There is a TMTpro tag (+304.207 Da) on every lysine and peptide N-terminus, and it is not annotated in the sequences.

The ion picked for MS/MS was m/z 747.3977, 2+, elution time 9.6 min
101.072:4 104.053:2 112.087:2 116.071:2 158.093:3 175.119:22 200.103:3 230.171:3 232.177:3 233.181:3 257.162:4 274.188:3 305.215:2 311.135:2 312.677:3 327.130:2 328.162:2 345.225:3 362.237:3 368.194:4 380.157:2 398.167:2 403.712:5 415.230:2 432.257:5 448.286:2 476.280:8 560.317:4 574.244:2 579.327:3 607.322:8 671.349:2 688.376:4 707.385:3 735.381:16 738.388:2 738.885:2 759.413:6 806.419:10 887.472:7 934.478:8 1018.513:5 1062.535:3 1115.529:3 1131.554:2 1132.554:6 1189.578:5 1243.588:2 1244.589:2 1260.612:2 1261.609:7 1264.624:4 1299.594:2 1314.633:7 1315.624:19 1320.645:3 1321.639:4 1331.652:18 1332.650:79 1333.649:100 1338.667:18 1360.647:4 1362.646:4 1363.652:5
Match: GNMQAQQSAVR
Confidence: confident, 99%
Also possible: none close
Mods: only the fixed ones
Chemical formula: C54[13C]7H105N19[15N]2O20S
Theoretical neutral mass: 1492.7741 Da
Matched intensity: 34%
Bonds covered: 10 of 10
Source protein: Suppressor of SWI4 1 homolog (Ppan, Q91YU8)
Measured neutral mass: 1492.781 Da
Peaks accounted for:
101.072 4 Imm-Q
104.053 2 Imm-M
112.087 2 Imm-R-NH3
116.071 2 ?
158.093 3 y(1)-NH3
175.119 22 y(1)
200.103 3 ?
230.171 3 ?
232.177 3 ?
233.181 3 ?
257.162 4 y(2)-NH3
274.188 3 y(2)
305.215 2 tag ion
311.135 2 ?
312.677 3 ?
327.130 2 ?
328.162 2 internal QAQ
345.225 3 y(3)
362.237 3 b(1)
368.194 4 ?
380.157 2 ?
398.167 2 ?
403.712 5 ?
415.230 2 y(4)-NH3
432.257 5 y(4)
448.286 2 a(2)
476.280 8 b(2)
560.317 4 y(5)
574.244 2 ?
579.327 3 a(3)
607.322 8 b(3)
671.349 2 y(6)-NH3
688.376 4 y(6)
707.385 3 a(4)
735.381 16 b(4)
738.388 2 parent-H2O 2+
738.885 2 parent-NH3 2+
759.413 6 y(7)
806.419 10 b(5)
887.472 7 y(8)
934.478 8 b(6)
1018.513 5 y(9)
1062.535 3 b(7)
1115.529 3 y(10)-NH3
1131.554 2 b(8)-H2O
1132.554 6 y(10)
1189.578 5 ?
1243.588 2 ?
1244.589 2 ?
1260.612 2 ?
1261.609 7 ?
1264.624 4 ?
1299.594 2 ?
1314.633 7 ?
1315.624 19 ?
1320.645 3 ?
1321.639 4 ?
1331.652 18 ?
1332.650 79 ?
1333.649 100 ?
1338.667 18 ?
1360.647 4 ?
1362.646 4 ?
1363.652 5 ?

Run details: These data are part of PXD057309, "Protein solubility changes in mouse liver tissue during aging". This sample is of Mus musculus origin. Recorded for this sample: run type: fraction series; material: liver; fraction: 22. Proteolytic enzyme: trypsin. Instrument = Orbitrap Exploris 480; fragmentation = HCD.